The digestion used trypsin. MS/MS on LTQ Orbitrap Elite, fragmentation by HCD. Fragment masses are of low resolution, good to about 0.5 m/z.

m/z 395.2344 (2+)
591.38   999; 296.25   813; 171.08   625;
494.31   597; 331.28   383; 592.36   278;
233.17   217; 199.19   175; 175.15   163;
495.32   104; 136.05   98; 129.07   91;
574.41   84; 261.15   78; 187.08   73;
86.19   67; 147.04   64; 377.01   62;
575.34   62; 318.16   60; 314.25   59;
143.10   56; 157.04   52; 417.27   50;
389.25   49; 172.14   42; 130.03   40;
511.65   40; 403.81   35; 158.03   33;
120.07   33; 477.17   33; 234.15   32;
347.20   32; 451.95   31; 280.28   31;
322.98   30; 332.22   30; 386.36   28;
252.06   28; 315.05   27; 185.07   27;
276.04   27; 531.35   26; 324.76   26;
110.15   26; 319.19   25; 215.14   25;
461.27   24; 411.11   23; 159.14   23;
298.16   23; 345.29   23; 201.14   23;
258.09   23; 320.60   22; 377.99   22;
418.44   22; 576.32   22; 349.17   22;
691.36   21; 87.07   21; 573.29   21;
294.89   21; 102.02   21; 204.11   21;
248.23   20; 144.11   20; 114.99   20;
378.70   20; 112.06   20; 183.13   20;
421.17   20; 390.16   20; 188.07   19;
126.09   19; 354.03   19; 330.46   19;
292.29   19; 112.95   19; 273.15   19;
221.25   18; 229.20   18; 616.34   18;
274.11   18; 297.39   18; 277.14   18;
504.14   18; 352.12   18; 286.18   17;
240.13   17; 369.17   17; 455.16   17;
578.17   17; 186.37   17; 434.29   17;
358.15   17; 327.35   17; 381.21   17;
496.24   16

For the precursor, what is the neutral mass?
A neutral mass of 788.454 Da follows from (m/z − 1.00728) × 2.

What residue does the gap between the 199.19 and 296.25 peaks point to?
Peak-to-peak difference 97.06; matches proline (P), residue mass 97.05.

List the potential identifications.
VVPYGVR
Assignment confidence: 99%

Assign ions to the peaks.
136.05 Y immonium | 171.08 a2 | 175.15 y1 | 199.19 b2 | 296.25 b3 | 314.25 y3-NH3 | 331.28 y3 | 494.31 y4 | 495.32 y4 M+1 | 574.41 y5-NH3 | 591.38 y5 | 592.36 y5 M+1

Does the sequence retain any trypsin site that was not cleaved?
No site was missed.

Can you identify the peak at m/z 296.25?
The identity of the m/z 296.25 peak is b3: the first 3 residues (VVP), charge 1+.

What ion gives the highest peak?
The peak at m/z 591.38 is assigned to y5, which represents the last 5 residues (PYGVR), charge 1+.